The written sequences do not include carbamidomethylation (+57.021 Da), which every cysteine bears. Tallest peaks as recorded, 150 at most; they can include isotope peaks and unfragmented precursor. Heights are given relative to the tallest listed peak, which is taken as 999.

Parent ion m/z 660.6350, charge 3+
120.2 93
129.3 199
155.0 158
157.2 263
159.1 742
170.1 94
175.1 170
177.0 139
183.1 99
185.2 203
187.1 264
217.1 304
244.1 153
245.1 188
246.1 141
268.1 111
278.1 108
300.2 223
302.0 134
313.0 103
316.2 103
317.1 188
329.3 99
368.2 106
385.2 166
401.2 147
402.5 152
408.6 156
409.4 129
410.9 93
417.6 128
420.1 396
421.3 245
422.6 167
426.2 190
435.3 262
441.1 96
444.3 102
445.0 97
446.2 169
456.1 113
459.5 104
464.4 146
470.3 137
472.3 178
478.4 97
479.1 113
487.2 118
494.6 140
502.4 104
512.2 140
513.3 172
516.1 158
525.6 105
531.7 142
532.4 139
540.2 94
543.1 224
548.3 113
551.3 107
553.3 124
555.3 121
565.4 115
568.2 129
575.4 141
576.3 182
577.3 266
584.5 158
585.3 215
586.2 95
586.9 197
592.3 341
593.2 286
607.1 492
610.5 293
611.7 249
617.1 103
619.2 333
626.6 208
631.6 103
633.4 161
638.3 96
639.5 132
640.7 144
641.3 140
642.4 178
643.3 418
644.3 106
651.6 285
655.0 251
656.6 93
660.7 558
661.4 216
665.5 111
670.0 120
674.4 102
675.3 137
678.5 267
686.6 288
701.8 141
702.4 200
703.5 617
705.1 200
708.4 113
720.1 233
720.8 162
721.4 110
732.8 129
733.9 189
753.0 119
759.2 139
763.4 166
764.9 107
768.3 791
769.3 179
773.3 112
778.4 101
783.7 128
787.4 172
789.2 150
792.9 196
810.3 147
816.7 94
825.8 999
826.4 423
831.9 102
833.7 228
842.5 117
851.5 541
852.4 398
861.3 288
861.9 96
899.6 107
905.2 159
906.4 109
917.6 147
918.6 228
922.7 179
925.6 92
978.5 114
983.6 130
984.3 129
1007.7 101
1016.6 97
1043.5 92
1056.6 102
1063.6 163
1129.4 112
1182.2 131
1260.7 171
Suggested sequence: SGWDEADRVLMQGDASSR (confident, 99%)
Modifications: none; Elemental formula: C80H126N26O31S; Mass error: +1.4 ppm
Interpreted peaks: 159.1 is immonium W, 175.1 is y1, 420.1 is y4, 446.2 is b4, 532.4 is y10^2+, 565.4 is b10^2+, 592.3 is y6, 610.5 is y11^2+, 703.5 is y13^2+, 768.3 is y14^2+, 825.8 is y15^2+, 851.5 is y8, 918.6 is y16^2+, 1016.6 is b9, 1063.6 is y10, 1260.7 is b11

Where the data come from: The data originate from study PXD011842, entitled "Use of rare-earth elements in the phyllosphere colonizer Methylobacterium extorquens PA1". Sample origin: Methylorubrum extorquens PA1. Conditions of this sample: strain: PA1; material: bacterial cells. Proteolysis was carried out with trypsin. Mass spectrometer: Orbitrap Fusion. Fragmentation method: HCD. Low-resolution MS/MS; allow 0.5 m/z on fragment masses.